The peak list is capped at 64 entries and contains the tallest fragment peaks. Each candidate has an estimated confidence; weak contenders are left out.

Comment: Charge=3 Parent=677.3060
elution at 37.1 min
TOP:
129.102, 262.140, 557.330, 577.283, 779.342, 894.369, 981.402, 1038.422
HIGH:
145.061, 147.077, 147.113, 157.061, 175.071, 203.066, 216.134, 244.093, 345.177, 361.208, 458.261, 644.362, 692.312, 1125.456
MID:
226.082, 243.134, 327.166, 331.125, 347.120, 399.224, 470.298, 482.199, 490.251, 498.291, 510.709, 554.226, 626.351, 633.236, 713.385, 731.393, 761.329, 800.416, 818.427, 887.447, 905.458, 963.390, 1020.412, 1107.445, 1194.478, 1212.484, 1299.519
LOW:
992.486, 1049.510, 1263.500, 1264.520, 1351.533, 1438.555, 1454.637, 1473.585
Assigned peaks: [(779.342, "y7"), (1038.422, "y10"), (894.369, "y8"), (129.102, "y1-H2O"), (262.140, "y2"), (577.283, "y5"), (981.402, "y9"), (557.330, "b5"), (1125.456, "y11"), (175.071, "internal SS"), (692.312, "y6"), (216.134, "b2"), (157.061, "internal SS-H2O"), (361.208, "y3"), (458.261, "b4"), (203.066, "internal SD"), (345.177, "b3"), (147.113, "y1"), (145.061, "internal SG"), (147.077, "internal SS-CO"), (644.362, "b6"), (1020.412, "y10-H2O"), (243.134, "internal EL"), (1212.484, "y12"), (731.393, "b7"), (510.709, "y10-H2O²⁺"), (482.199, "y9-H2O²⁺"), (818.427, "b8"), (554.226, "y11-H2O²⁺"), (327.166, "b3-H2O"), (1107.445, "y11-H2O"), (800.416, "b8-H2O"), (490.251, "y4"), (347.120, "internal SGSD"), (713.385, "b7-H2O"), (626.351, "b6-H2O"), (905.458, "b9"), (887.447, "b9-H2O"), (470.298, "internal KELV"), (963.390, "y9-H2O"), (1299.519, "y13"), (761.329, "y7-H2O"), (1194.478, "y12-H2O"), (1049.510, "b11"), (992.486, "b10"), (1473.585, "y15")]
Peptide: SKELVSSSSSGSDSDSEVDK
Reliability: 99%
Mods: none
Elemental formula: C79H132N22O40
Theoretical neutral mass: 2028.8971 Da
Precursor error: -0.5 ppm
Explained intensity: 93%
Backbone bonds with an ion: 18 of 19
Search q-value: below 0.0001
From protein: Activated RNA polymerase II transcriptional coactivator p15 (SUB1, P53999)
Residues: 4-23
Organism: Homo sapiens
Precursor neutral mass: 2028.896 Da
Order not shown by the fragments: S1-K2

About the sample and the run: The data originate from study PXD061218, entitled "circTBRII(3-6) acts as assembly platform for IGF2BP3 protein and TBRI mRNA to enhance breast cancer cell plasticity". The analysed material came from Homo sapiens. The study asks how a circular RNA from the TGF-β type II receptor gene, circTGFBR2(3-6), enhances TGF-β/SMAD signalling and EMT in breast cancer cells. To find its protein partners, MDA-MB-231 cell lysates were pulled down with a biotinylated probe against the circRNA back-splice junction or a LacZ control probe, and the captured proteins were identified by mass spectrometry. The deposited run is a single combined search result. Sample conditions: strain: MDA-MB-231; material: cell lysate; extract: RNA pull-down with biotinylated antisense probe, on-bead tryptic digest. Digestion of the proteins employed trypsin. Recorded with HCD fragmentation (instrument: Orbitrap Exploris 480).